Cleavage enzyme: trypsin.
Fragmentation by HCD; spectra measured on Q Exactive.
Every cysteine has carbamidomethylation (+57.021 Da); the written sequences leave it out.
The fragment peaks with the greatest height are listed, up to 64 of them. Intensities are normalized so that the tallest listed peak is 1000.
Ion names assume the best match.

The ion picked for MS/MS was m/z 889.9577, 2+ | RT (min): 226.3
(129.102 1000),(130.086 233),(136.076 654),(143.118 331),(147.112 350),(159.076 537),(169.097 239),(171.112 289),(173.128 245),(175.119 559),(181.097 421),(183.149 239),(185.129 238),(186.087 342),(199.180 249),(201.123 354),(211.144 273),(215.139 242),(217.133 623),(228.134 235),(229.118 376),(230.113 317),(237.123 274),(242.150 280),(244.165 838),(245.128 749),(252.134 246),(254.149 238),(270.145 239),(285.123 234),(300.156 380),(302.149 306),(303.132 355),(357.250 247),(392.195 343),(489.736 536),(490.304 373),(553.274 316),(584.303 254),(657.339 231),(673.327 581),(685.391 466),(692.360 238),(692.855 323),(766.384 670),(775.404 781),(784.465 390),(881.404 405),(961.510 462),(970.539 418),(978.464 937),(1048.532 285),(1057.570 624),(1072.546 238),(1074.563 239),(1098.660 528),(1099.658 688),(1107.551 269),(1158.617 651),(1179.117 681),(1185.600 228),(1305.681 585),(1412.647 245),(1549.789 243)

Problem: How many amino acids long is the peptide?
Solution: It contains 16 residues.

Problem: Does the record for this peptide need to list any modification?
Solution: No.

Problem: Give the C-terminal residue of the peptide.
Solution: K = lysine.

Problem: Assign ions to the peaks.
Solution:
mz,ion
147.112,y1 +K
244.165,y2 +P
357.250,y3 +L
685.391,y6 +AQE
784.465,y7 +V
970.539,y8 +W
1057.570,y9 +S
1158.617,y10 +T
1305.681,y11 +F
1549.789,y13 +PF
775.404,y13²⁺
159.076,b2 +SA
230.113,b3 +A
129.102,y1-H2O
130.086,y1-NH3
392.195,int(PFF)

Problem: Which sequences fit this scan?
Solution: SAAPFFTSWVAQELPK
ID confidence: almost certain, 99%

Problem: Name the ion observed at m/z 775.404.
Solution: At m/z 775.404: y13²⁺, corresponding to the last 13 residues (PFFTSWVAQELPK), charge 2+.